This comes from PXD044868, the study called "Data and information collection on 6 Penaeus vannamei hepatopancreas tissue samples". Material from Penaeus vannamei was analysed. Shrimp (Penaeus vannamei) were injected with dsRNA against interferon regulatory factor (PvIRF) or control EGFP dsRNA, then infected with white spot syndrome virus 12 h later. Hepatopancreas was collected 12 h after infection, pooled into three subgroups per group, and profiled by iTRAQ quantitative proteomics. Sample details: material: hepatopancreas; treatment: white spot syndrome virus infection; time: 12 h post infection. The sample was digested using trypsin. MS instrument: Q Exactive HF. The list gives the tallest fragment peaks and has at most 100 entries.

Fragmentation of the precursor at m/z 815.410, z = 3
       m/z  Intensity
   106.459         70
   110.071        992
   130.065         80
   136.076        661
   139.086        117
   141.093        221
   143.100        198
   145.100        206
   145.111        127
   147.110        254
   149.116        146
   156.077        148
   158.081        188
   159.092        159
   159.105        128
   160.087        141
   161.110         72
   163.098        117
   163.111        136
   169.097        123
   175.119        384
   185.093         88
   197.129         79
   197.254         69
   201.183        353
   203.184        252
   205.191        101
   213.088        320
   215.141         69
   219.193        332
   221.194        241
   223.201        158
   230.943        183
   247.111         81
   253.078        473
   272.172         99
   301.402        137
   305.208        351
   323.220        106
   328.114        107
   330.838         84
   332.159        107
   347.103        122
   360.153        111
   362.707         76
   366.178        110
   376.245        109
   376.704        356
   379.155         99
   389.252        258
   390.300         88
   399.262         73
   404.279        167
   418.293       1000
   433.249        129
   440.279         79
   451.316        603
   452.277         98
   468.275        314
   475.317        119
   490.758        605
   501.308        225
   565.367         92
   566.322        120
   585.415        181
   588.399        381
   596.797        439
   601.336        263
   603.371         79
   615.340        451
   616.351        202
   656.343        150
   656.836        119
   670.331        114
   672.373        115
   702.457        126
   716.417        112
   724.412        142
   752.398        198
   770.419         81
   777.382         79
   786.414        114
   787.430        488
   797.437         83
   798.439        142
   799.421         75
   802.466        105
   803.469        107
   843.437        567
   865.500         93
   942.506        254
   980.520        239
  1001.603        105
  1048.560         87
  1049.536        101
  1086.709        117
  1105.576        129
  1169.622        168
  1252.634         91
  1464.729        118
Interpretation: (+304.21)-YFHLDPDFYVGNAPDLTR (very high)
Formula: C107[13C]7H162N27[15N]O32
Theoretical neutral mass: 2443.2115 Da
Matched intensity: 37%
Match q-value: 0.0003
Protein: Neurexin-4 (C7M84_022468, A0A423U6L7)
Position in protein: 81-98
Organism: Penaeus vannamei
Observed mass: 2443.208 Da
Order not fixed by the main ion series: P6-D7, P14-D15, L16-T17
Annotation: 110.07 [H immonium], 136.08 [Y immonium], 175.12 [y1], 328.11 [internal DPD], 366.18 [internal HLD], 376.70 [b3^2], 389.25 [y3], 433.25 [b4^2], 440.28 [a1], 468.28 [b1], 490.76 [b5^2], 596.80 [b7^2], 601.34 [y5], 615.34 [b2], 670.33 [b8^2], 672.37 [y6], 724.41 [a3], 752.40 [b3], 786.41 [y7], 843.44 [y8], 865.50 [b4], 942.51 [y9], 980.52 [b5], 1105.58 [y10], 1252.63 [y11], 1464.73 [y13]